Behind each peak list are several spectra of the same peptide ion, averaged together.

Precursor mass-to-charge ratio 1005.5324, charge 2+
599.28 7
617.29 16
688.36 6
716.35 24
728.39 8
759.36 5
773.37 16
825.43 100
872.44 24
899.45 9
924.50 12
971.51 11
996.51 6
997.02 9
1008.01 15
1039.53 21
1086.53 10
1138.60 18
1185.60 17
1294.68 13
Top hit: VIMGSEVGVVDVPPEDVLR
Est. probability: 0.99
Modifications: none; Calculated monoisotopic mass: 2009.0503 Da; Explained intensity: 94%; Bond coverage: 9 of 18; Order taken from the database: V1-I2, M3-E6, P14-R19
Peak identities: y6 (728.39), y7 +P (825.43), y8 +V (924.50), y9 +D (1039.53), y10 +V (1138.60), y12 +GV (1294.68), y17²⁺ (899.45), b6 (617.29), b7 +V (716.35), b8 +G (773.37), b9 +V (872.44), b10 +V (971.51), b11 +D (1086.53), b12 +V (1185.60), b6-H2O (599.28), a7 (688.36), prec-H2O²⁺ (996.51), prec-H2O²⁺ M+1 (997.02)

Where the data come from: Material from Zea mays was analysed. Fragmentation type: CID.